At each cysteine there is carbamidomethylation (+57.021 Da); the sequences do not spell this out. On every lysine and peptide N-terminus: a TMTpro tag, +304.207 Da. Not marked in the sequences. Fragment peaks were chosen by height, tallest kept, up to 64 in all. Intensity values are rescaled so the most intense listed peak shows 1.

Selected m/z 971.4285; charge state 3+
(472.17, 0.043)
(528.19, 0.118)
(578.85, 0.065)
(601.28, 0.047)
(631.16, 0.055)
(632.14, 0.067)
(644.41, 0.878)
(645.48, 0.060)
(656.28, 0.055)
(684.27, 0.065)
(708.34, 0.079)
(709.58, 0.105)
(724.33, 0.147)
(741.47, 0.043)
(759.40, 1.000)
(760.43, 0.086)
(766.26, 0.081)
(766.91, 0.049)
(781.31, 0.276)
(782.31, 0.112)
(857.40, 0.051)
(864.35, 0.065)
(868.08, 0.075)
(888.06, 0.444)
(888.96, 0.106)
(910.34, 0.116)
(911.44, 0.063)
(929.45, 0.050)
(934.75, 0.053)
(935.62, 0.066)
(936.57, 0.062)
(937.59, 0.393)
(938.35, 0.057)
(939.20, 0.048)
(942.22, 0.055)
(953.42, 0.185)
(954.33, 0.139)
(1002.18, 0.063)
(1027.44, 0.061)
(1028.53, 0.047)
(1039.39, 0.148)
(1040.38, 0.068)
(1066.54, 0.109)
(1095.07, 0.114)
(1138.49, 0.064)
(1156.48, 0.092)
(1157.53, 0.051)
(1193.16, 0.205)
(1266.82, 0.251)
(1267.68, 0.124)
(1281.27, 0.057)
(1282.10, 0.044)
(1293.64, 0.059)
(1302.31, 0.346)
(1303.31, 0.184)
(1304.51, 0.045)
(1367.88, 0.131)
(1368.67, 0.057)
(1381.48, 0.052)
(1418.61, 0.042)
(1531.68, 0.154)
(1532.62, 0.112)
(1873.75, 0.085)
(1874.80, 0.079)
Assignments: 528.19 (y4), 724.33 (y6), 766.26 (b10^2), 781.31 (y7), 782.31 (y7 M+1), 864.35 (b5), 888.06 (b12^2), 910.34 (y8), 911.44 (y8 M+1), 937.59 (b13^2), 1002.18 (b14^2), 1027.44 (b6), 1028.53 (b6 M+1), 1039.39 (y9), 1040.38 (y9 M+1), 1066.54 (b15^2), 1095.07 (b16^2), 1156.48 (b7), 1157.53 (b7 M+1), 1193.16 (b18^2), 1266.82 (b19^2), 1302.31 (b20^2), 1367.88 (b21^2), 1381.48 (y12), 1418.61 (b9), 1531.68 (b10), 1532.62 (b10 M+1), 1873.75 (b13), 1874.80 (b13 M+1)
Possible peptides:
1) SGWDNYEFDINEVEEGPVFAMC	firm
Intensity explained: 48%
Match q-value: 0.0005
Protein: Evolutionarily conserved signaling intermediate in Toll pathway, mitochondrial (ECSIT, Q9BQ95)
Taxon: Homo sapiens
Measured neutral mass: 2911.264 Da
Specificity: one end was not made by the enzyme
Order not fixed by the main ion series: S1-N5, F8-D9, N11-E12, P17-V18

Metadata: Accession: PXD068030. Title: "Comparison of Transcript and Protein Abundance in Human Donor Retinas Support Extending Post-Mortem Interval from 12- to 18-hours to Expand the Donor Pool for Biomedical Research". Sample source (organism): Homo sapiens. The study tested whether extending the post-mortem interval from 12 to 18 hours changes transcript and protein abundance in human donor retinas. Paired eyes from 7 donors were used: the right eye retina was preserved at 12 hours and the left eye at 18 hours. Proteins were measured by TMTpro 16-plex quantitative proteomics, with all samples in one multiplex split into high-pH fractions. Experimental condition: material: retina (macular punch inferior to fovea); mixed in multiplex: post-mortem interval 12 h and 18 h, 7 donors; fraction: high pH fraction 21% acetonitrile. Digest: trypsin. Mass spectrometer Orbitrap Eclipse, fragmentation CID. MS2 resolution: low (0.5 m/z tolerance).